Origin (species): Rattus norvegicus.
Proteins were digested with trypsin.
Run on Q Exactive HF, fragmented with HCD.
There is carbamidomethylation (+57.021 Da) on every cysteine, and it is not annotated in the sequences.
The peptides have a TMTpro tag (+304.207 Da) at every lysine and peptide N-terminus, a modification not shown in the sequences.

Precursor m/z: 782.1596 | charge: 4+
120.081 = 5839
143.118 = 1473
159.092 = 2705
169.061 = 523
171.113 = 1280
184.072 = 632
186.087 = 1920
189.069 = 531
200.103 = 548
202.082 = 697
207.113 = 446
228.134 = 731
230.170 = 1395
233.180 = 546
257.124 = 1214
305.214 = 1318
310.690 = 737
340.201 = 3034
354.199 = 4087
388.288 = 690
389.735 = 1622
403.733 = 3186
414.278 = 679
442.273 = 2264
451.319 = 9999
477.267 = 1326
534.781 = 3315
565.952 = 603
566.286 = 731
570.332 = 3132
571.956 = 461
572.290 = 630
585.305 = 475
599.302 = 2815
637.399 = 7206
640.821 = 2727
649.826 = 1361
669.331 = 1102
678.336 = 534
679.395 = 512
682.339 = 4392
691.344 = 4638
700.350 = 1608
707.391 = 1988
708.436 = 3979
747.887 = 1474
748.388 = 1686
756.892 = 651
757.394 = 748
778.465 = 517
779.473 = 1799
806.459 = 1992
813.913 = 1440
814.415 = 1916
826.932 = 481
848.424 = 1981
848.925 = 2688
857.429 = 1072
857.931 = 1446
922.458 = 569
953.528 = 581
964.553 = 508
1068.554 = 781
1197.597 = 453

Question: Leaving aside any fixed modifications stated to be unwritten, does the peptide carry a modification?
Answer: No, none to report.

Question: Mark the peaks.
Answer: 451.319 y1+; 637.399 y2+; 708.436 y3+; 779.473 y4+; 964.553 y6+; 442.273 b1+; 570.332 b2+; 707.391 b3+; 354.199 b3++; 806.459 b4+; 403.733 b4++; 953.528 b5+; 477.267 b5++; 1068.554 b6+; 534.781 b6++; 1197.597 b7+; 599.302 b7++; 649.826 b8++; 700.350 b9++; 756.892 b10++; 813.913 b11++; 857.429 b12++; 571.956 b12+++; 310.690 y2-NH3++; 640.821 b8-H2O++; 691.344 b9-H2O++; 747.887 b10-H2O++; 848.424 b12-H2O++; 922.458 b13-NH3++; 414.278 a1+; 679.395 a3+; 778.465 a4+; 143.118 int GL-CO; 171.113 int GL; 184.072 int NS-H2O; 186.087 int GQ; 189.069 int MG; 200.103 int QA; 202.082 int NS; 228.134 int LN; 257.124 int GQA; 120.081 imm. F; 159.092 imm. W; 305.214 whole tag; 572.290 b12+++ isotope; 748.388 b10-H2O++ isotope; 757.394 b10++ isotope; 814.415 b11++ isotope; 848.925 b12-H2O++ isotope; 857.931 b12++ isotope

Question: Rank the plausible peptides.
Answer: HQHVFDETTLNSFMGLGQAAWK
Probability: 0.99

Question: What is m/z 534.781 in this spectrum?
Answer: m/z: 534.781 | Ion: b6++ | Description: the first 6 residues (HQHVFD), charge 2+

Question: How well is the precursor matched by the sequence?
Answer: The calculated value is m/z 782.1585, and the resulting error is +1.4 ppm.